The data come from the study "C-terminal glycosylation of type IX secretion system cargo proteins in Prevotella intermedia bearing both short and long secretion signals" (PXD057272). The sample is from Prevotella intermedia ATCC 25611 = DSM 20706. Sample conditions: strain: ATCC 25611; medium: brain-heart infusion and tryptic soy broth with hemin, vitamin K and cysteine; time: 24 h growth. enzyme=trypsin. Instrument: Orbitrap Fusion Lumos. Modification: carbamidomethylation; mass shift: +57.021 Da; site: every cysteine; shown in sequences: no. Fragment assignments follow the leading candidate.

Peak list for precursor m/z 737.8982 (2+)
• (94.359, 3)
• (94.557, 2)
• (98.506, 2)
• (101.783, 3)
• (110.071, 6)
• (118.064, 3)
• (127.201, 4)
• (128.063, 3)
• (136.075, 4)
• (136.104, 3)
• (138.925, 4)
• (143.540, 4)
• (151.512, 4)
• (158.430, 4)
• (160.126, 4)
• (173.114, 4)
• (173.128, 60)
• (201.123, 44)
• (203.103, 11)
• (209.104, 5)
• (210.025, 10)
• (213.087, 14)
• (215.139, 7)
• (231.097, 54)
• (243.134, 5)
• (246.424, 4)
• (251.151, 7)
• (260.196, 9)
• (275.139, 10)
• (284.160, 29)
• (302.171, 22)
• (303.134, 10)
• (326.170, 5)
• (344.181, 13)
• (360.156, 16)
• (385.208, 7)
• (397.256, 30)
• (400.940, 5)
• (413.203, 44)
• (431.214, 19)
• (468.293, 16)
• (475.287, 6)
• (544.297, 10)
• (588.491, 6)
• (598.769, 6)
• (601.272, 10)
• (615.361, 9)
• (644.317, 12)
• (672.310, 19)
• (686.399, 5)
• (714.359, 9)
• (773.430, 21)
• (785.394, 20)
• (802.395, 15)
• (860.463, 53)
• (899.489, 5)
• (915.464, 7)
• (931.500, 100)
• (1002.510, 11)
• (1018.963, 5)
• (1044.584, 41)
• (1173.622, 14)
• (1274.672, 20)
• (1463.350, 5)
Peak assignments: 260.196 y_2, 397.256 y_3, 468.293 y_4, 615.361 y_5, 686.399 y_6, 773.430 y_7, 860.463 y_8, 931.500 y_9, 1044.584 y_10, 1173.622 y_11, 1274.672 y_12, 201.123 b_2, 302.171 b_3, 431.214 b_4, 544.297 b_5, 284.160 b_3-18, 413.203 b_4-18, 173.128 a_2, 203.103 TE-28 internal, 209.104 AH internal, 213.087 TE-18 internal, 215.139 LT internal, 231.097 TE internal, 243.134 EI internal, 251.151 HI internal, 326.170 LTE-18 internal, 344.181 LTE internal, 110.071 H immonium
Candidates: {"SLTEIASSAFAHIK": "99%"}
Elemental formula: C66H107N17O21
Theoretical neutral mass: 1473.7827 Da
Intensity explained: 73%
Residues whose order the peaks leave open: S1-L2, I13-K14